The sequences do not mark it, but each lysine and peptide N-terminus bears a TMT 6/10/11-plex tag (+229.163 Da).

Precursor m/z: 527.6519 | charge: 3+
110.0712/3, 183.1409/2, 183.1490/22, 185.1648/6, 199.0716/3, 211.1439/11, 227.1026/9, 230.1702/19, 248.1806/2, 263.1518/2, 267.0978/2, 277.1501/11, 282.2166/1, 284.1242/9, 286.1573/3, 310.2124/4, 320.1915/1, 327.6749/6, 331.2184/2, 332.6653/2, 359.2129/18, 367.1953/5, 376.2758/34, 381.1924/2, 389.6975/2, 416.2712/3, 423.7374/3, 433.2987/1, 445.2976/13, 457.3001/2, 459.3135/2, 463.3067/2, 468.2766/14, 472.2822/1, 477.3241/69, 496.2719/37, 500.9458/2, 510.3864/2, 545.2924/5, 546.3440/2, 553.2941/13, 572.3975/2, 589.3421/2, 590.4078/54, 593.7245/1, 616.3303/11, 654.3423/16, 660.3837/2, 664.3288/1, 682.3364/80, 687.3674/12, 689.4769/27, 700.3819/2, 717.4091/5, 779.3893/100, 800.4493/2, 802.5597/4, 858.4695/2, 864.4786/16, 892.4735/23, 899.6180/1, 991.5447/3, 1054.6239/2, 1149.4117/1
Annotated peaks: 376.28 -> y1, 477.32 -> y2, 590.41 -> y3, 689.48 -> y4, 802.56 -> y5, 899.62 -> y6, 359.21 -> b1, 496.27 -> b2, 553.29 -> b3, 277.15 -> b3^2, 682.34 -> b4, 779.39 -> b5, 892.47 -> b6, 991.54 -> b7, 459.31 -> y2-H2O, 572.40 -> y3-H2O, 664.33 -> b4-H2O, 332.67 -> b4-H2O^2, 381.19 -> b5-H2O^2, 331.22 -> a1, 468.28 -> a2, 654.34 -> a4, 864.48 -> a6, 183.15 -> internal PL-CO, 211.14 -> internal PL, 227.10 -> internal EP, 284.12 -> internal GEP, 310.21 -> internal PLV, 110.07 -> immonium H, 230.17 -> intact tag
Candidate: EHGEPLVITK
Match probability: 99%
Not ruled out: none close
Elemental formula: C66[13C]8H123N15[15N]2O20; Monoisotopic mass: 1579.9339 Da; Precursor mass error: -0.0 ppm; Cleavages seen: 9 of 9; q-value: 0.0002; Order not shown by the fragments: none

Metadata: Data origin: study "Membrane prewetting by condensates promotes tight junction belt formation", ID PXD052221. The sample derives from Canis lupus familiaris. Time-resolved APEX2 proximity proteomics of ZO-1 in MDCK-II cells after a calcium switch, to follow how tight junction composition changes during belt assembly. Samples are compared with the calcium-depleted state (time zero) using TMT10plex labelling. Experimental condition: strain: MDCK-II. The proteins underwent trypsin digestion. Acquisition instrument: Orbitrap Fusion Lumos.